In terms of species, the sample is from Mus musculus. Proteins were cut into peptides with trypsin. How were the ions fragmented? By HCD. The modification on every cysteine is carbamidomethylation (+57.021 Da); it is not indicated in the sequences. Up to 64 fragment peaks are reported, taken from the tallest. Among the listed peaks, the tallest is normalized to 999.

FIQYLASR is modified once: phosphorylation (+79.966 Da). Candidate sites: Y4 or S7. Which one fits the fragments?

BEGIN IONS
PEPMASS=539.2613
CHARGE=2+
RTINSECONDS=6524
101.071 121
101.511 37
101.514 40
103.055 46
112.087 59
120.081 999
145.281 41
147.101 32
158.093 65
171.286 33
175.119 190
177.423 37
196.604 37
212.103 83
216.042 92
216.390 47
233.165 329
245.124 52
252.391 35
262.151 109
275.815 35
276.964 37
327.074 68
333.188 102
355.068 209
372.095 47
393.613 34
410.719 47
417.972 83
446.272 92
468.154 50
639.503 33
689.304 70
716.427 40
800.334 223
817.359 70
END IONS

The modification must be on Y4, not on S7, to fit y2 at 262.151, y3 at 333.188 and y4 at 446.272. The modification lies on Y4, hence FIQY[+79.9663]LASR.

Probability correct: 99%
Ions assigned: F immonium (120.081) | a2 (233.165) | y6-NH3 (800.334) | y1 (175.119) | Q immonium (101.071) | y2 (262.151) | y3 (333.188) | y4 (446.272) | Y(ph) immonium (216.042) | y5 (689.304) | y6 (817.359) | y1-NH3 (158.093) | R-NH3 immonium (112.087) | y2-NH3 (245.124) | internal QY[+79.9663] (372.095)